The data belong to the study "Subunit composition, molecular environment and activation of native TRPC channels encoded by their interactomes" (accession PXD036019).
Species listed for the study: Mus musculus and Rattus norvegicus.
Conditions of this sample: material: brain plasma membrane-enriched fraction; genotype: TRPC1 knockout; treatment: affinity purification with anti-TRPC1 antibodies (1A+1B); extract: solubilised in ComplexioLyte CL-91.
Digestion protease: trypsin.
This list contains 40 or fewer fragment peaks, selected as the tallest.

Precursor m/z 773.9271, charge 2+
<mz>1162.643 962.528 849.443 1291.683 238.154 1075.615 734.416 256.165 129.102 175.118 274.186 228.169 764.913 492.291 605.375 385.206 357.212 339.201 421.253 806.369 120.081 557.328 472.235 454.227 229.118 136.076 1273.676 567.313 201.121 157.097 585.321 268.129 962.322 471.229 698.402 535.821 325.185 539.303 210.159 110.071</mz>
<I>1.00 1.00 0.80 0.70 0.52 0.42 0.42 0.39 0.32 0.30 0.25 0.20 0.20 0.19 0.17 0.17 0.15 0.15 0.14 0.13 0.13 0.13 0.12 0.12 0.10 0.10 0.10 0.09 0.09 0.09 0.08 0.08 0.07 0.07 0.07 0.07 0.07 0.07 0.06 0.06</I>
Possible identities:
1) [Formyl]-KVESLLDELAFVR, 70%
2) K[Formyl]VESLLDELAFVR, 20%
The site of the modification is ambiguous.
Matched peaks (first sequence): 175.118 [y1], 274.186 [y2], 421.253 [y3], 492.291 [y4], 605.375 [y5], 734.416 [y6], 849.443 [y7], 962.528 [y8], 1075.615 [y9], 1162.643 [y10], 1291.683 [y11], 157.097 [b1], 256.165 [b2], 385.206 [b3], 472.235 [b4], 585.321 [b5], 698.402 [b6], 238.154 [b2-H2O], 454.227 [b4-H2O], 567.313 [b5-H2O], 129.102 [a1], 228.169 [a2], 357.212 [a3], 557.328 [a5], 764.913 [precursor-H2O++], 201.121 [int(SL)], 229.118 [int(VE)], 120.081 [immonium F]